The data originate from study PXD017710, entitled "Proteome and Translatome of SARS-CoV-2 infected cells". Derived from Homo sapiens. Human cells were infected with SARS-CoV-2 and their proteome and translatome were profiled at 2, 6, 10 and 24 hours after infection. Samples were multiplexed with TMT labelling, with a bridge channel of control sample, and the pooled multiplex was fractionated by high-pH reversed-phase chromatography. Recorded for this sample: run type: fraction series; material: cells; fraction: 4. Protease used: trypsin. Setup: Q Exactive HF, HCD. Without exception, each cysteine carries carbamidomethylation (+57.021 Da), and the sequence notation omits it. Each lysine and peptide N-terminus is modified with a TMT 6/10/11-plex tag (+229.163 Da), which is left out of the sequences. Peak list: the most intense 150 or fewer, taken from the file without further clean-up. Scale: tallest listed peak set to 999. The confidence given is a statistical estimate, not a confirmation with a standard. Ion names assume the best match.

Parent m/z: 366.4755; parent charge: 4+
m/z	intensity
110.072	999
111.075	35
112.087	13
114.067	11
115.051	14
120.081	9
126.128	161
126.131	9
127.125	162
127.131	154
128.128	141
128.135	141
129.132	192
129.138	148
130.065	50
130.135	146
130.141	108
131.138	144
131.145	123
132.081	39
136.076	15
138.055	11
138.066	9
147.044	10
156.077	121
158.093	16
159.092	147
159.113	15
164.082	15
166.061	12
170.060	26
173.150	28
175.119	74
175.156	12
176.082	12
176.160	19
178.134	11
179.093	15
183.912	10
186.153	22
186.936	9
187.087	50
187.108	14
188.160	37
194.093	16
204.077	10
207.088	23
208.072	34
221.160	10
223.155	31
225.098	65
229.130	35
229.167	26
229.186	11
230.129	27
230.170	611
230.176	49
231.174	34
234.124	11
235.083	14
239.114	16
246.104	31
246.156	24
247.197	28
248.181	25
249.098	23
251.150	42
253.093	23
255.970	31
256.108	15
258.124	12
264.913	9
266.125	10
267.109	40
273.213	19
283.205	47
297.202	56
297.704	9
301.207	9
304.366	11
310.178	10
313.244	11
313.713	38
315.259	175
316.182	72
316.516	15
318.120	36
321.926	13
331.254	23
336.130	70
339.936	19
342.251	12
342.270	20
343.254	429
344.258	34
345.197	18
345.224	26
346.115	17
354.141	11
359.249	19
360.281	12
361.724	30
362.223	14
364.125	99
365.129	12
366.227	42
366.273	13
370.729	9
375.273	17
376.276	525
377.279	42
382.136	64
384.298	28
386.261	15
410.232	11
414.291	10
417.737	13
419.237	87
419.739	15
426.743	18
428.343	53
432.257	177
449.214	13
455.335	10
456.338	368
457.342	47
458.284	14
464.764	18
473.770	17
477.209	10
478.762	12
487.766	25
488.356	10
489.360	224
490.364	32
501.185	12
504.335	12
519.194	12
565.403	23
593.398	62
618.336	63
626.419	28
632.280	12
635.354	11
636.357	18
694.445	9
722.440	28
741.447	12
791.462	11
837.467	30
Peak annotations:
m/z 376.28: y1 +K
m/z 489.36: y2 +L
m/z 626.42: y3 +H
m/z 313.71: y3^2
m/z 741.45: y4 +N(+0.98)
m/z 343.25: b1 +L
m/z 456.34: b2 +L
m/z 593.40: b3 +H
m/z 297.20: b3^2
m/z 722.44: b4 +E
m/z 361.72: b4^2
m/z 837.47: b5 +N(+0.98)
m/z 419.24: b5^2
m/z 487.77: b6^2 +H
m/z 359.25: y1-NH3
m/z 426.74: y5-H2O^2
m/z 410.23: b5-H2O^2
m/z 478.76: b6-H2O^2
m/z 315.26: a1
m/z 428.34: a2
m/z 565.40: a3
m/z 694.45: a4
m/z 223.16: internal LH-CO
m/z 225.10: internal N(+0.98)H-CO
m/z 239.11: internal HE-CO
m/z 249.10: internal HE-H2O
m/z 251.15: internal LH
m/z 253.09: internal N(+0.98)H
m/z 267.11: internal HE
m/z 364.13: internal HEN(+0.98)-H2O
m/z 382.14: internal HEN(+0.98)
m/z 519.19: internal HEN(+0.98)H
m/z 110.07: imm H
m/z 230.17: cleaved tag
m/z 126.13: reporter
m/z 126.13: reporter
m/z 127.13: reporter
m/z 127.13: reporter
m/z 128.13: reporter
m/z 128.14: reporter
m/z 129.13: reporter
m/z 129.14: reporter
m/z 130.14: reporter
m/z 130.14: reporter
m/z 131.14: reporter
m/z 131.15: reporter
m/z 111.08: imm H+i
m/z 231.17: cleaved tag+i
m/z 297.70: b3^2+i
m/z 344.26: b1+i
m/z 362.22: b4^2+i
m/z 365.13: internal HEN(+0.98)-H2O+i
m/z 377.28: y1+i
m/z 419.74: b5^2+i
m/z 457.34: b2+i
m/z 490.36: y2+i
Matches:
#1 LLHEN(+0.98)HLK (confidence 99%)
Molecular formula: C61[13C]8H113N15[15N]2O17 | Calculated mass: 1461.8709 Da | Explained intensity: 73% | Backbone bonds with an ion: 7 of 7 | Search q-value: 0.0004 | Protein's organism: Homo sapiens | Order not shown by the fragments: none